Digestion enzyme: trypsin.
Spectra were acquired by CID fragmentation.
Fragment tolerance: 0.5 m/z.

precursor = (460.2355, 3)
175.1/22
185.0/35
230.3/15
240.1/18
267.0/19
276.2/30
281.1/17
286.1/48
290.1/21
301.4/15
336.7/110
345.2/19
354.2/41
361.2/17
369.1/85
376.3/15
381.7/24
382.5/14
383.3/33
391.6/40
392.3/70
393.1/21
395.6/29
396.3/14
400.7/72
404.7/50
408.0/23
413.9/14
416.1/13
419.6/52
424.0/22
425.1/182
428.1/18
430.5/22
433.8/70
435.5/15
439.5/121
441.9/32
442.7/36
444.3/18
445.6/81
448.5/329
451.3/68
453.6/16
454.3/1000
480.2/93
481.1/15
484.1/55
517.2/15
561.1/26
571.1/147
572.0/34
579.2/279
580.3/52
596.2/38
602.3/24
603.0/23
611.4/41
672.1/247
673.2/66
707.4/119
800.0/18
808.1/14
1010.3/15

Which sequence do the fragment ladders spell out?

The precursor's neutral mass is 1377.685 Da, given m/z 460.2355 and charge 3+.

The y-ion series, read from the C-terminus, with a start of 19.018 (water plus a proton):
y1 175.1: +156.1 = R
y2 369.1: +194.0 = H(+57.02)
y3 484.1: +115.0 = D
y4 571.1: +87.0 = S
y5 672.1: +101.0 = T
From the end of the y ladder to the whole peptide (MH+): 706.6 = an open gap

b series, read from the N-terminus, starting from a proton (1.007):
b2 480.2: +479.2 = maybe H + L/I, or S + Y, after taking off the terminal +229.16; order not shown
b3 579.2: +99.0 = V
b4 707.4: +128.2 = Q

These singly charged ions give only part of the sequence: [479.2 Da]VQTSDH(cam)R.

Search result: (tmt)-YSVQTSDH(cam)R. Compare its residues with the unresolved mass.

The gap of 479.2 is (tmt)-YS, calculated 479.258.
The whole peptide comes to 1377.684 Da, against 1377.685 measured.

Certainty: very likely, 90%
Annotated peaks: 175.1 is y1 | 286.1 is y4^2+ | 336.7 is y5^2+ | 354.2 is b4^2+ | 369.1 is y2 | 395.6 is b5-18^2+ | 400.7 is y6^2+ | 404.7 is b5^2+ | 439.5 is b6-18^2+ | 448.5 is b6^2+ | 454.3 is precursor-18^3+ | 480.2 is b2 | 481.1 is b2 isotope | 484.1 is y3 | 561.1 is b3-18 | 571.1 is y4 | 572.0 is y4 isotope | 579.2 is b3 | 580.3 is b3 isotope | 672.1 is y5 | 673.2 is y5 isotope | 707.4 is b4